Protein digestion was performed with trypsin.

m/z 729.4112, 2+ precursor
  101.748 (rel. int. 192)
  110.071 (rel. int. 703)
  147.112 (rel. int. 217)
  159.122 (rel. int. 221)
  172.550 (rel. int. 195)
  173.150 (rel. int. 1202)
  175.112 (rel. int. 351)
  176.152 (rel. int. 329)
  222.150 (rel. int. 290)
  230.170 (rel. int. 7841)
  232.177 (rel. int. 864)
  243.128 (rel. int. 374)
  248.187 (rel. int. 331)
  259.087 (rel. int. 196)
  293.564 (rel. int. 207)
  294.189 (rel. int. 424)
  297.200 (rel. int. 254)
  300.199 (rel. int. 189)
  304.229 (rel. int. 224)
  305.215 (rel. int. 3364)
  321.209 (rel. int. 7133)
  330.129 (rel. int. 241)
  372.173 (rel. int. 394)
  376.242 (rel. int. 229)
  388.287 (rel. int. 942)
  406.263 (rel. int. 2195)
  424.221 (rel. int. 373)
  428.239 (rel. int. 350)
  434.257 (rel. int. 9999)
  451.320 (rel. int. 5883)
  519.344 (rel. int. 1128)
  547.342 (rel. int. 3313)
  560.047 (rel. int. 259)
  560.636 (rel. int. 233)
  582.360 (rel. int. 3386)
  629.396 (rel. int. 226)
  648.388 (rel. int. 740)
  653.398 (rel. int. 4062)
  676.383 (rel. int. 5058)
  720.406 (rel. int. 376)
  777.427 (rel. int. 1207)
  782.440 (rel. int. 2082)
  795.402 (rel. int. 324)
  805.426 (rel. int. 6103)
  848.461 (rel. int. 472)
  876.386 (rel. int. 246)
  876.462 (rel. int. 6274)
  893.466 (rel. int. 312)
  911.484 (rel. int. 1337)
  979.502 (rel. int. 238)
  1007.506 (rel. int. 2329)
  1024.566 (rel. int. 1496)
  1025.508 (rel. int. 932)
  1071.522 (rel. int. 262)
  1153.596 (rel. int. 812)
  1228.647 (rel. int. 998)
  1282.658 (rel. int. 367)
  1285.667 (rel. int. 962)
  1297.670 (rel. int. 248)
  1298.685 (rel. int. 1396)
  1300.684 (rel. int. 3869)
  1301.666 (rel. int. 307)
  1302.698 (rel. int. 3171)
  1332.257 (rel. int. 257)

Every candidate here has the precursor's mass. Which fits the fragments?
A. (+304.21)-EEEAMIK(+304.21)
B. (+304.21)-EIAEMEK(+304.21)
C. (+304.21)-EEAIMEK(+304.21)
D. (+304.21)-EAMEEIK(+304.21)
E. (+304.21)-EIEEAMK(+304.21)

Answer: E
Matched b and y fragment ions: 4 for A, 6 for B, 4 for C, 4 for D and 12 for E.

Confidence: 99%
Interpreted peaks:
  451.320 y1
  582.360 y2
  653.398 y3
  782.440 y4
  911.484 y5
  1024.566 y6
  434.257 b1
  547.342 b2
  676.383 b3
  805.426 b4
  876.462 b5
  1007.506 b6
  893.466 y5-H2O
  406.263 a1
  519.344 a2
  648.388 a3
  777.427 a4
  979.502 a6
  720.406 p-H2O²⁺
  330.129 int EEA
  372.173 int IEE
  305.215 tag ion